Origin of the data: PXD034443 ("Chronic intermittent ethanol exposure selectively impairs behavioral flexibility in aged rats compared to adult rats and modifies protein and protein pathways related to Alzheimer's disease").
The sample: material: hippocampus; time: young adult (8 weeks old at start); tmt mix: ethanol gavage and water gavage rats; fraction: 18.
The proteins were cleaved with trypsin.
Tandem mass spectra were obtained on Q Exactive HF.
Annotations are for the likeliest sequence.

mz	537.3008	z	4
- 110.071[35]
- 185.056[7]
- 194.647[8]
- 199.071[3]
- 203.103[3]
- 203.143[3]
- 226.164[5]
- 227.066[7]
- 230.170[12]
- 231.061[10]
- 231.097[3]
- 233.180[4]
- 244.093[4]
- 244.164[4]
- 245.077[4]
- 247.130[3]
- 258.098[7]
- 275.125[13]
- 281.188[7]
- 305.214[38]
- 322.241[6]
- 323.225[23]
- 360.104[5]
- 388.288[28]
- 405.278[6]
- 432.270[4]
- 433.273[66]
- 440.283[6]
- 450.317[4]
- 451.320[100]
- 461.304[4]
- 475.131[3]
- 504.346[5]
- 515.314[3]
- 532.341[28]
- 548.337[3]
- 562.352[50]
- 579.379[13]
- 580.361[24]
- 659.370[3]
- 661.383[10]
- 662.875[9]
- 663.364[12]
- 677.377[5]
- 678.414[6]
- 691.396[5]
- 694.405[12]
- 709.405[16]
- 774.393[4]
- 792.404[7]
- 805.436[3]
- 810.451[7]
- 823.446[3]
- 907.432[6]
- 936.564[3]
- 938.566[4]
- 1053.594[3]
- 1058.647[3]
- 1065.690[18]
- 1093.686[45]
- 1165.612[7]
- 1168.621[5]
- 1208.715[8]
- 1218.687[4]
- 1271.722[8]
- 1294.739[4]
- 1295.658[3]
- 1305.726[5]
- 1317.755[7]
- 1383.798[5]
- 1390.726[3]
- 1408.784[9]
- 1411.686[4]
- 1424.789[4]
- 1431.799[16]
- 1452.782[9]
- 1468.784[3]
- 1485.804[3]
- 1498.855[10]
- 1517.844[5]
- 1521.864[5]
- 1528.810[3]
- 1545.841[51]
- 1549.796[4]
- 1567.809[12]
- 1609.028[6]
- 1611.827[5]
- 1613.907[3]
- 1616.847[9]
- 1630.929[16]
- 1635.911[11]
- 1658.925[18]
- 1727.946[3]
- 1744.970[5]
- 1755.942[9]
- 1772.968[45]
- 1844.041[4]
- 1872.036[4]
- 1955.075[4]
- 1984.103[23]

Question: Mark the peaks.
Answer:
  451.320 y1 +K[TMTpro]
  226.164 y1^2+
  579.379 y2 +Q
  694.405 y3 +D
  823.446 y4 +E
  1485.804 y7 +K[TMTpro]N[Deamidated]D
  433.273 b1 +[TMTpro]-Q
  532.341 b2 +V
  661.383 b3 +E
  1093.686 b4 +K[TMTpro]
  1208.715 b5 +N[Deamidated]
  1452.782 b7 +DE
  1567.809 b8 +D
  562.352 y2-NH3
  677.377 y3-NH3
  805.436 y4-H2O
  1468.784 y7-NH3
  515.314 b2-NH3
  1305.726 b6-H2O
  1549.796 b8-H2O
  405.278 a1
  504.346 a2
  1065.690 a4
  1424.789 a7
  360.104 N[Deamidated]DE internal
  475.131 N[Deamidated]DED internal
  663.364 K[TMTpro]N[Deamidated]D internal
  792.404 EK[TMTpro]N[Deamidated]D internal
  305.214 whole tag

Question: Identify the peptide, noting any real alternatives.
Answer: [TMTpro]-QVEK[TMTpro]N[Deamidated]DEDQK[TMTpro] (confidence 0.98)

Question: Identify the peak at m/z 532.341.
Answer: At m/z 532.341: b2, corresponding to the first 2 residues (QV), charge 1+.